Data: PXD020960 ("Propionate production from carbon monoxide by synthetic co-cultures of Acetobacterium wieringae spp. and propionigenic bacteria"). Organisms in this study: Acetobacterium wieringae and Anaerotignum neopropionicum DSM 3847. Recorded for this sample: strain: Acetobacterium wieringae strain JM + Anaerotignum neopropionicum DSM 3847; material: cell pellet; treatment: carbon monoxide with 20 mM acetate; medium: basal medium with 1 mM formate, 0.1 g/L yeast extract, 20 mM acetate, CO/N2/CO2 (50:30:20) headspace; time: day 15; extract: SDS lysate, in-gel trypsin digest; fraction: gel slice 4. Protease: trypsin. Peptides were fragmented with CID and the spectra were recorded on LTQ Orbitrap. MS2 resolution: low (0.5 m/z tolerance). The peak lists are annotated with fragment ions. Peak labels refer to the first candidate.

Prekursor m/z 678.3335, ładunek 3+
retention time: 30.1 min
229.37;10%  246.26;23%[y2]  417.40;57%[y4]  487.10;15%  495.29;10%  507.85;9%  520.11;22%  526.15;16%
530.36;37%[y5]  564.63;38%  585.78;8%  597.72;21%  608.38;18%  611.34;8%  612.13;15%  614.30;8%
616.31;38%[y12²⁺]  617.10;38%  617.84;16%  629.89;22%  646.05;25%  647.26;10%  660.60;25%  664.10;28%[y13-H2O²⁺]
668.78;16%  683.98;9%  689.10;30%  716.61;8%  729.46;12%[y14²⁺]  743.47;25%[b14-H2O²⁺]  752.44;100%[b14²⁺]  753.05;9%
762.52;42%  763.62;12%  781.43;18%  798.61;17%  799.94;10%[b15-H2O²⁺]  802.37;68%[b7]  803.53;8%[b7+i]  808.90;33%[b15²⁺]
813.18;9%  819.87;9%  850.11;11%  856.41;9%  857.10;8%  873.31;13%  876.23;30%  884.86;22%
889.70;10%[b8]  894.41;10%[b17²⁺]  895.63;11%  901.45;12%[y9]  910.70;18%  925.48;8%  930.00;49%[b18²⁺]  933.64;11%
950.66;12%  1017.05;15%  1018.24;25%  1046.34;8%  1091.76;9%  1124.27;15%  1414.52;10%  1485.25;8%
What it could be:
  AM[+15.9949]M[+15.9949]PIILSQDGENAIGNAR (confident, 99%)
Formula: C83H141N25O30S2 | Explained intensity: 41% | Bond coverage: 8 of 18 | Neutral mass: 2031.979 Da | Order not shown by the fragments: A1-I5, Q9-D10, G11-A14, G16-N17